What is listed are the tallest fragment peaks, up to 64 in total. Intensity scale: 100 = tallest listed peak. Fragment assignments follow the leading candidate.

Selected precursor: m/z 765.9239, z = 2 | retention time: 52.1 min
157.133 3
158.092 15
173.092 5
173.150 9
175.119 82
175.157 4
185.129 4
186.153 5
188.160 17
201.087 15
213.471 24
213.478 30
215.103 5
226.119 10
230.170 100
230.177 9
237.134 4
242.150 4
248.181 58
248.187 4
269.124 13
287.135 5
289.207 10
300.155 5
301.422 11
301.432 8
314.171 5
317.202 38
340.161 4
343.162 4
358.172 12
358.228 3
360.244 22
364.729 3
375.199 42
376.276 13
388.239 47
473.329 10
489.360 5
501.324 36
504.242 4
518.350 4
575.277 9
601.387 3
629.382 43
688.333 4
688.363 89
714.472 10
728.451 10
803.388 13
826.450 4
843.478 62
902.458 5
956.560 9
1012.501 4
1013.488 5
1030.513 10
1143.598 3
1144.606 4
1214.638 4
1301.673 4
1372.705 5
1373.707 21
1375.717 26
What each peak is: 230.170 cleaved tag, 688.363 y6, 175.119 y1, 843.478 b6, 388.239 b2, 629.382 b4, 375.199 y3, 317.202 b1, 501.324 b3, 360.244 a2, 201.087 internal-AE, 158.092 y1-NH3, 803.388 y7, 358.172 y3-NH3, 473.329 a3, 728.451 b5, 289.207 a1, 1030.513 y9, 575.277 y5, 956.560 b7, 173.092 internal-AE-CO, 902.458 y8, 287.135 y2-NH3, 300.155 internal-DLA, 1013.488 y9-NH3, 314.171 internal-LAE, 215.103 internal-VD, 185.129 internal-AL, 343.162 internal-QVD, 1214.638 y11, 242.150 internal-LQ, 1012.501 y9-H2O, 826.450 b6-NH3, 1144.606 y10 isotope, 504.242 y4, 601.387 a4, 157.133 internal-AL-CO, 1143.598 y10
Proposed sequence: [TMT6plex]-SALQVDLAEAER
Confidence: high
Modified residues: a TMT 6/10/11-plex tag on the N-terminus
Mass error: +5.2 ppm
Explained intensity: 71%
Bonds covered: 10 of 11
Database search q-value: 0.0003
Protein: Centrosome-associated protein CEP250 (Cep250, Q60952)
Measured neutral mass: 1529.833 Da
Residues the ladder does not order: A10-E11

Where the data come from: The analysed material came from Mus musculus. The protein sample was treated with trypsin for digestion. MS2 spectra: HCD, acquired on Q Exactive HF.